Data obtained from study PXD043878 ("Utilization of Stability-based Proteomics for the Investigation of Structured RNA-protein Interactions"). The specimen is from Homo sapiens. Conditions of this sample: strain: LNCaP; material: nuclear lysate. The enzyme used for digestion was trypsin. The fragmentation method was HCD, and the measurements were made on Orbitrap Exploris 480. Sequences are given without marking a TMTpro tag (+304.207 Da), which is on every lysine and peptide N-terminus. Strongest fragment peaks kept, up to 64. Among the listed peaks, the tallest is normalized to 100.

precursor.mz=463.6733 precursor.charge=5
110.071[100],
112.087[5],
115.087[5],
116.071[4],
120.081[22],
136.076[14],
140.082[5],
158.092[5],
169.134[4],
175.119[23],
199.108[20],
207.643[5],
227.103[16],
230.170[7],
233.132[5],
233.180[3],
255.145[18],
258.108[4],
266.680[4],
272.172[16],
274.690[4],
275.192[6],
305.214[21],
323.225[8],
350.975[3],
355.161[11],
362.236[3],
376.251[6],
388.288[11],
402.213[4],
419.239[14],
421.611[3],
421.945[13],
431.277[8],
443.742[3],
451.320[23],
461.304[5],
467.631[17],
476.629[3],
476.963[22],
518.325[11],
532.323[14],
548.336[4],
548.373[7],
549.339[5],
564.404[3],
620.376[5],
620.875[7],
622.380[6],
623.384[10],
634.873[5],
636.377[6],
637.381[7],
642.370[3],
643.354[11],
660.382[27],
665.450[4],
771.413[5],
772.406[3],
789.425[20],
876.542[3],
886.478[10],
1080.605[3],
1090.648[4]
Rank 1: ARPVMKHPEQIFPR 0.99
Modifications: only the fixed ones; Chemical formula: C93[13C]14H174N26[15N]4O24S; Intensity explained: 62%; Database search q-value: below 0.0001; Protein match: Small ribosomal subunit protein uS9m (MRPS9, P82933); Residues: 121-134; Taxon: Homo sapiens; Stretches of unproven order: P3-K6
Peaks accounted for:
* 175.119 = y1+
* 272.172 = y2+
* 419.239 = y3+
* 532.323 = y4+
* 660.382 = y5+
* 789.425 = y6+
* 886.478 = y7+
* 443.742 = y7++
* 376.251 = b1+
* 266.680 = b2++
* 431.277 = b6+++
* 476.963 = b7+++
* 158.092 = y1-NH3+
* 255.145 = y2-NH3+
* 402.213 = y3-NH3+
* 643.354 = y5-NH3+
* 771.413 = y6-H2O+
* 199.108 = int. PE-CO
* 227.103 = int. PE
* 258.108 = int. EQ
* 355.161 = int. PEQ
* 110.071 = imm(H)
* 112.087 = imm(R-NH3)
* 120.081 = imm(F)
* 305.214 = intact tag